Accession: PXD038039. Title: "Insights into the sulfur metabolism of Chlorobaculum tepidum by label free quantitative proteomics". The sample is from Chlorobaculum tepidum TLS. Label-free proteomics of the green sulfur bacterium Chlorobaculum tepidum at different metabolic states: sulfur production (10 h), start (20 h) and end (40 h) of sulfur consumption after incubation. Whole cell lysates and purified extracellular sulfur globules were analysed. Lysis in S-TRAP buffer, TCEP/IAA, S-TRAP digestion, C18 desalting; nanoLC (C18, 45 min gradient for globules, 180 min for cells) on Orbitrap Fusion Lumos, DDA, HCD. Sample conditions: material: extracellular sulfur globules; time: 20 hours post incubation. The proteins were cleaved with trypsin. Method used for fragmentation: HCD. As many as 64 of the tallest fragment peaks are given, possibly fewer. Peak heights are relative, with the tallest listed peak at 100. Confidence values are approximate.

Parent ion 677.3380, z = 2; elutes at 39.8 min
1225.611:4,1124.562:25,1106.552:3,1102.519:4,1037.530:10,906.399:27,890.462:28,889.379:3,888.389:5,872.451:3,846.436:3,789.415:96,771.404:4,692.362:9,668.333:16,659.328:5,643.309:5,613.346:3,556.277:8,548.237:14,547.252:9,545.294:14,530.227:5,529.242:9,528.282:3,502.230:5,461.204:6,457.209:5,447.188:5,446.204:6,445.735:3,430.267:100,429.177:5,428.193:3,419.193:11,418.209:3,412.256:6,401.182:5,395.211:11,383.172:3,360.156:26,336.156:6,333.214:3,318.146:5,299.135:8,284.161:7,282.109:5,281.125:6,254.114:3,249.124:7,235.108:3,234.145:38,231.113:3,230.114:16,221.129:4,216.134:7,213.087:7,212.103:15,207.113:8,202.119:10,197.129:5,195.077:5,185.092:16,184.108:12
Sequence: QTSFTPFDPVSK
Est. probability: 0.99
Alternatives: -
Modifications: none; Calculated monoisotopic mass: 1352.6612 Da; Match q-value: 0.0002; Protein match: Proton transporting ATPase, E1-E2 family (CT1683, Q8KBU9); Position in protein: 385-396; Protein's organism: Chlorobaculum tepidum; Stretches of unproven order: S11-K12
Annotation: internal PV 197.129; a2 202.119; internal SF-CO 207.113; b2-H2O 212.103; b2-NH3 213.087; y2-H2O 216.134; internal FT-CO 221.129; b2 230.114; internal FT-H2O 231.113; y2 234.145; internal SF 235.108; internal FT 249.124; internal PVS 284.161; b3-H2O 299.135; internal TSF-H2O 318.146; y3 333.214; internal TSF 336.156; internal PFD 360.156; y7^2 395.211; y4-H2O 412.256; y4 430.267; y8^2 445.735; b4-H2O 446.204; b4-NH3 447.188; internal PFDP 457.209; internal TPFD 461.204; y5 545.294; b5-H2O 547.252; b5-NH3 548.237; internal PFDPV 556.277; internal PFDPVS 643.309; precursor-H2O^2 668.333; y6 692.362; y7-H2O 771.404; y7 789.415; y8-H2O 872.451; y8 890.462; b8-H2O 906.399; y9 1037.530; b10-H2O 1102.519; y10-H2O 1106.552; y10 1124.562; y11 1225.611